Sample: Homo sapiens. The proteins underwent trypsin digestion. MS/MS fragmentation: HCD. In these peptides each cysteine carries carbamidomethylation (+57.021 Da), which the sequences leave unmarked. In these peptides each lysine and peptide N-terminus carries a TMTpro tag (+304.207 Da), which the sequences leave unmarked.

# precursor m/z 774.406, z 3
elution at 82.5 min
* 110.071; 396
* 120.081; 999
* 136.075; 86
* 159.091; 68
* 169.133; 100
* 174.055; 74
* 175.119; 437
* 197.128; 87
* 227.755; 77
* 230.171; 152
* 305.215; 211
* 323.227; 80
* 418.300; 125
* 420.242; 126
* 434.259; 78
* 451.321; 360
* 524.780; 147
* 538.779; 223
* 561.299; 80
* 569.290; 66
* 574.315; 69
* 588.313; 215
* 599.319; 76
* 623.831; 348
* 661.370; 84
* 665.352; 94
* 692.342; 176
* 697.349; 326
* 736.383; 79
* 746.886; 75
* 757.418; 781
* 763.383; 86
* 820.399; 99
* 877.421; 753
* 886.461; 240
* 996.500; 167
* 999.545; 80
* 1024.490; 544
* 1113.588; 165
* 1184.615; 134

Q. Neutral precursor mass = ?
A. 2320.196 Da, obtained as 3 × (m/z − 1.00728).

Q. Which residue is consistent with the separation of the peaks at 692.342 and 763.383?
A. The gap comes to 71.041. The residue that fits is alanine (A), residue mass 71.037.

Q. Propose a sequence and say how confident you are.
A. EEEAGGFIANLEPVSLADR, probability 99%

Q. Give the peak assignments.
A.
ion	m/z
immonium F	120.081
int. PV-CO	169.133
y1	175.119
int. PV	197.128
intact tag	305.215
b1	434.259
y5	561.299
b3	692.342
y7	757.418
b4	763.383
b5	820.399
b6	877.421
y8	886.461
a7	996.500
y9	999.545
b7	1024.490
y10	1113.588
y11	1184.615

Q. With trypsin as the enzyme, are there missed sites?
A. Zero missed sites.